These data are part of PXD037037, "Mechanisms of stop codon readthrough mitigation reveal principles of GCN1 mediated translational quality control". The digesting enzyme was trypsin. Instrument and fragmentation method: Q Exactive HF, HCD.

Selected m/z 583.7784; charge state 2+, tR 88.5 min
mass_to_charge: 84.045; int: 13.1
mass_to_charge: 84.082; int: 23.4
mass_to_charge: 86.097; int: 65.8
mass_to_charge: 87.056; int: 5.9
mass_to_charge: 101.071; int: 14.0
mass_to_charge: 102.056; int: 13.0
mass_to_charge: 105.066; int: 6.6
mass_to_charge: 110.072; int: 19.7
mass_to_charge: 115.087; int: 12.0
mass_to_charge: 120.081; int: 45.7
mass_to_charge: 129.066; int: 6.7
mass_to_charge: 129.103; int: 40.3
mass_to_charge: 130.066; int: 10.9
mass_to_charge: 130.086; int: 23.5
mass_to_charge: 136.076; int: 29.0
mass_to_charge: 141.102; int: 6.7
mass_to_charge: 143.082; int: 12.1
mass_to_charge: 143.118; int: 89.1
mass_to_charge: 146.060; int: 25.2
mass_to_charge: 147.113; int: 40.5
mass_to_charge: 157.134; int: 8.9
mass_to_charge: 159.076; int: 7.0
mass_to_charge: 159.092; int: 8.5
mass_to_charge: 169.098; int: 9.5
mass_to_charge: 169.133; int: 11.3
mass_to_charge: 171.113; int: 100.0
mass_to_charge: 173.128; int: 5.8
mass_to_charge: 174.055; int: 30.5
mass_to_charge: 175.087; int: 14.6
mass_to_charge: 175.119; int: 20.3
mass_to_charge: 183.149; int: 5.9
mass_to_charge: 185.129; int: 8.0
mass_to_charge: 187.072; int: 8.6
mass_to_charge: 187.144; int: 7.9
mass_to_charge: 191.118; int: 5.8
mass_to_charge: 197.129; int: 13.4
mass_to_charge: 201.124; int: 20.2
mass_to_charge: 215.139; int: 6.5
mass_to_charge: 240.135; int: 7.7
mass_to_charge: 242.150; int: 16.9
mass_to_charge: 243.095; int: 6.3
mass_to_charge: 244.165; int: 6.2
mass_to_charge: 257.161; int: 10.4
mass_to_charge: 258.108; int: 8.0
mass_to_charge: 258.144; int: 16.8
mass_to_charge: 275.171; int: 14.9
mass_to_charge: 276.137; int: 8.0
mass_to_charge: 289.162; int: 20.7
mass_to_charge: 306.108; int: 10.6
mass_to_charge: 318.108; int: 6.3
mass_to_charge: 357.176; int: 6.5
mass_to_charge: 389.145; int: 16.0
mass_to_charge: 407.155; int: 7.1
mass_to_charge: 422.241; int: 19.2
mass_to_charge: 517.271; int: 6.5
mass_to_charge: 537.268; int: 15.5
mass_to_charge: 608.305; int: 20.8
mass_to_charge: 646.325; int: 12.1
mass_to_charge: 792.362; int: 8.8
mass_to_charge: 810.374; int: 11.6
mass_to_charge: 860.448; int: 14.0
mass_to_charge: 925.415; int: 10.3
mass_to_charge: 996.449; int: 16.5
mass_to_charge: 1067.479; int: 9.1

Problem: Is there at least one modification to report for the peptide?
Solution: Yes, the peptide is modified: oxidation on W5.

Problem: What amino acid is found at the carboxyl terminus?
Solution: Lysine (K)

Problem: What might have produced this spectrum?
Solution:
  VAADW[Oxidation]ADFQK - 90%

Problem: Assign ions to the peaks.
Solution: 84.045 immonium Q-17; 84.082 immonium K-17; 101.071 immonium Q; 115.087 AA-28 internal; 120.081 immonium F; 129.103 y1-18; 130.086 y1-17; 143.082 AA internal; 143.118 a2; 147.113 y1; 159.076 AD-28 internal; 159.092 immonium W; 171.113 b2; 187.072 AD internal; 242.150 b3; 257.161 y2-18; 258.108 AAD internal; 258.144 y2-17; 275.171 y2; 276.137 FQ internal; 318.108 DW[Oxidation] internal; 357.176 b4; 389.145 ADW[Oxidation] internal; 422.241 y3; 537.268 y4; 608.305 y5; 792.362 y6-18; 810.374 y6; 925.415 y7; 996.449 y8; 1067.479 y9

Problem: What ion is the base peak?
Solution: The annotation at m/z 171.113 is b2, which stands for the first 2 residues (VA), charge 1+.

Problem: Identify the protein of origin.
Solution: SXP/RAL-2 family protein Ani s 5-like cation-binding domain-containing protein (srlf-1, Q17698, Caenorhabditis elegans), residues 72 to 81.

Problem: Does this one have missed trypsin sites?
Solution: Zero missed sites.